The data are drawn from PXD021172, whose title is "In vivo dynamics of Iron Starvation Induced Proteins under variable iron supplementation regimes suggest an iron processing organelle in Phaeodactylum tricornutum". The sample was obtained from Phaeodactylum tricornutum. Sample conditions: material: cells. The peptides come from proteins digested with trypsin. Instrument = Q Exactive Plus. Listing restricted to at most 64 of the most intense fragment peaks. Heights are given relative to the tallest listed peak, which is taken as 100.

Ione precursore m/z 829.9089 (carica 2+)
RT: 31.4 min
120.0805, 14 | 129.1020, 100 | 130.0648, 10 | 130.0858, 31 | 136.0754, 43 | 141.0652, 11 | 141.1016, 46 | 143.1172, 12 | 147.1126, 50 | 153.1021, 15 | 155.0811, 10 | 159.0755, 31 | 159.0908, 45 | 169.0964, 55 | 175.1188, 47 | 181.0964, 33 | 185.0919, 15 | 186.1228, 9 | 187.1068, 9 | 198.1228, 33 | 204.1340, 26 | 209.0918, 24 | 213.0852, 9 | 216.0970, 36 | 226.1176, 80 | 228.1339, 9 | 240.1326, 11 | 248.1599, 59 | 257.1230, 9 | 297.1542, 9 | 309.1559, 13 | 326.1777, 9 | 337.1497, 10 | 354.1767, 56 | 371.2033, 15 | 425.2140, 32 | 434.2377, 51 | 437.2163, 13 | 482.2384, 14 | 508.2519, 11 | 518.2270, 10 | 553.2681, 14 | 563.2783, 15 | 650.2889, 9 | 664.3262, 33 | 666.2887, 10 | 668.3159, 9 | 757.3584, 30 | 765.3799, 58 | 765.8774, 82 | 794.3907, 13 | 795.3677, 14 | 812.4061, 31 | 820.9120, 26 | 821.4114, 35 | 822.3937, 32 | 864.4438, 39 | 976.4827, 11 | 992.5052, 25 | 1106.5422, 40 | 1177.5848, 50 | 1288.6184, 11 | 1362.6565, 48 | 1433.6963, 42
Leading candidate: [+57.0215]-APAGQANQVTTEWTK, uncertain
Labelled peaks:
129.10: y1-H2O
130.09: y1-NH3
141.10: int(PA-CO)
147.11: y1
159.09: imm(W)
169.10: int(PA)
198.12: a2
226.12: b2
228.13: int(QV)
248.16: y2
257.12: int(AGQ)
297.15: b3
354.18: b4
425.21: int(PAGQA)
434.24: y3
482.24: b5
553.27: b6
563.28: y4
650.29: b7-NH3
664.33: y5
757.36: y14-NH3 2+
765.38: y6
765.88: y14 2+
795.37: b8
820.91: parent-H2O 2+
821.41: parent-H2O 2+ M+1
864.44: y7
992.51: y8
1106.54: y9
1177.58: y10
1288.62: y11-NH3
1362.66: y12
1433.70: y13